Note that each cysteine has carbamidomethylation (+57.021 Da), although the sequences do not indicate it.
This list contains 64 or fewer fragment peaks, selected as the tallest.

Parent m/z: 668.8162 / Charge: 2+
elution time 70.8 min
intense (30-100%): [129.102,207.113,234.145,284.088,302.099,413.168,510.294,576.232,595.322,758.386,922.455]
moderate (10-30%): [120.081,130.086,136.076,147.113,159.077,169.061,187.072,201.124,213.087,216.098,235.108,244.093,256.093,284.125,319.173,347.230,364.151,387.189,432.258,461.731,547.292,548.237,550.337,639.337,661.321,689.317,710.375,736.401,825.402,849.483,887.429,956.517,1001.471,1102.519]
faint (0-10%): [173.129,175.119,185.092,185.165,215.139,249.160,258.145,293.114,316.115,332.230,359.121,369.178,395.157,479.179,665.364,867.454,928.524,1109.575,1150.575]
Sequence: SFTNEYYLGSR
Certainty: high, 90%
Not ruled out: n/a
Precursor mass error: +6.2 ppm | Source protein: Sodium/pantothenate symporter (panF, D5RAU9) | Protein's organism: Fusobacterium nucleatum | Measured neutral mass: 1335.618 Da | Stretches of unproven order: S1-F2, G9-S10
Assignments:
a2: 207.113
y6: 758.386
y5: 595.322
y9: 1102.519
y7: 887.429
F immonium: 120.081
y8: 1001.471
Y immonium: 136.076
y3: 319.173
b2: 235.108
y4: 432.258
LGS internal: 258.145
y1: 175.119

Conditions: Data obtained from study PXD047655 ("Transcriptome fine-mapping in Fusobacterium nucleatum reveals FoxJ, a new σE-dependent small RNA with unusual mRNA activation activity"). The sample was obtained from Fusobacterium nucleatum subsp. nucleatum ATCC 23726. The sample: strain: ATCC 23726; material: cells; genome: NZ_CP028109.1. Enzyme used for proteolysis: trypsin. Mass spectrometer: Orbitrap Fusion. Fragmentation method: HCD.